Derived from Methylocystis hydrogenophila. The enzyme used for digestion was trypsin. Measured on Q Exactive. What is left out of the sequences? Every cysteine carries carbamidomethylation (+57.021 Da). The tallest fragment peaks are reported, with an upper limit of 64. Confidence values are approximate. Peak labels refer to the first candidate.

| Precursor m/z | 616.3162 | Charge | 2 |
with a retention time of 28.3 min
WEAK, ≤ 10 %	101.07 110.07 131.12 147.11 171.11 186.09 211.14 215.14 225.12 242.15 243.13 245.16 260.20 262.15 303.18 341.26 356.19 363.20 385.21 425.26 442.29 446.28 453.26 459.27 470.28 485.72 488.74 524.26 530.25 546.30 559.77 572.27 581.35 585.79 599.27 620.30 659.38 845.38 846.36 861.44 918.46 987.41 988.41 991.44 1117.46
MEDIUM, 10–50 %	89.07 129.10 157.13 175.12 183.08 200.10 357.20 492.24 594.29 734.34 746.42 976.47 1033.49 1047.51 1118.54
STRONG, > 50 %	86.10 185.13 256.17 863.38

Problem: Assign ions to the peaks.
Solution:
175.12  y1 +R
262.15  y2 +S
363.20  y3 +T
492.24  y4 +E
620.30  y5 +Q
734.34  y6 +N
863.38  y7 +E
976.47  y8 +L
488.74  y8^2
1047.51  y9 +A
524.26  y9^2
1118.54  y10 +A
559.77  y10^2
185.13  b2 +IA
256.17  b3 +A
845.38  y7-H2O
846.36  y7-NH3
157.13  a2
215.14  internal-LE-CO
225.12  internal-LE-H2O
243.13  internal-LE
385.21  internal-AALE
86.10  imm L/I
101.07  imm Q

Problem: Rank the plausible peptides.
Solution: IAALENQETSR - 99%
Likely co-fragmented peptide: AQDGDSLSGVAGR, charge 2, m/z 616.80; its peaks: b2 200.10, y3 303.18, y5 459.27, y6 546.30, y7 659.38, y8 746.42, y9 861.44, y10 918.46, y11 1033.49